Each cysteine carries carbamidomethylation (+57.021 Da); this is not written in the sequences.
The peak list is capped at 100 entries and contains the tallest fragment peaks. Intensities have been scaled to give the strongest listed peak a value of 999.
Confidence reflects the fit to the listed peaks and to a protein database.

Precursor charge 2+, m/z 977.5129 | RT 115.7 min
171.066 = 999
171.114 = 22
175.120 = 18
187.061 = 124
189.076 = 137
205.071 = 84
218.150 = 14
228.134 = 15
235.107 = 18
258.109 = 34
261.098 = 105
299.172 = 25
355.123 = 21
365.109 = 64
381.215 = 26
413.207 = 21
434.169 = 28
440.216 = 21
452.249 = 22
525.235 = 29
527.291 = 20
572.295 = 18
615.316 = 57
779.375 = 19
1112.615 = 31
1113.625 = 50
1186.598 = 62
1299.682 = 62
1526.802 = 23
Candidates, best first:
1. GLQENLLDTELIYAYAK (confidence 0.99)
Mods: none
Elemental formula: C89H140N20O29
Precursor error: +0.9 ppm
Matched intensity: 17%
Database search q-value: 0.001
Protein match: Clathrin heavy chain (CHC, B8C8U9)
Measured neutral mass: 1953.011 Da
Fragment assignments:
b2	171.114
y2	218.150
b3	299.172
y3	381.215
y4	452.249
b5-NH3	525.235
y9-H2O²⁺	527.291
y5	615.316
y10	1186.598
y11	1299.682
y13	1526.802

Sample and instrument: Cleaved with trypsin. Acquisition instrument: Q Exactive.